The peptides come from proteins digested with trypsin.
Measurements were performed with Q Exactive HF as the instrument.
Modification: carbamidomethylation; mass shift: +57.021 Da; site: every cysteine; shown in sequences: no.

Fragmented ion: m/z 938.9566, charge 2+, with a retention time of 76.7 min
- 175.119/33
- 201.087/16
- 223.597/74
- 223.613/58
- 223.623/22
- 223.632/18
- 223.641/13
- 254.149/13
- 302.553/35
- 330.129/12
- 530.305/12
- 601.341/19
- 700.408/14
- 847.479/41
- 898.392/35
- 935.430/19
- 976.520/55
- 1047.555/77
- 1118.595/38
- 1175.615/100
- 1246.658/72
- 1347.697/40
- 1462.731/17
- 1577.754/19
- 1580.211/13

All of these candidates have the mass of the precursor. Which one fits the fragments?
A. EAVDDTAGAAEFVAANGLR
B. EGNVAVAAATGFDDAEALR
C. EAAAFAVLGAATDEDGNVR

Option A. Totals of matched b and y ions: 14 for A, 1 for B and 2 for C.

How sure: 0.99
Matched peaks: 1175.62 = y12 | 1047.56 = y10 | 1246.66 = y13 | 976.52 = y9 | 847.48 = y8 | 1347.70 = y14 | 1118.60 = y11 | 175.12 = y1 | 1577.75 = y16 | 601.34 = y6 | 1462.73 = y15 | 201.09 = b2 | 700.41 = y7 | 530.31 = y5 | 330.13 = int. VDD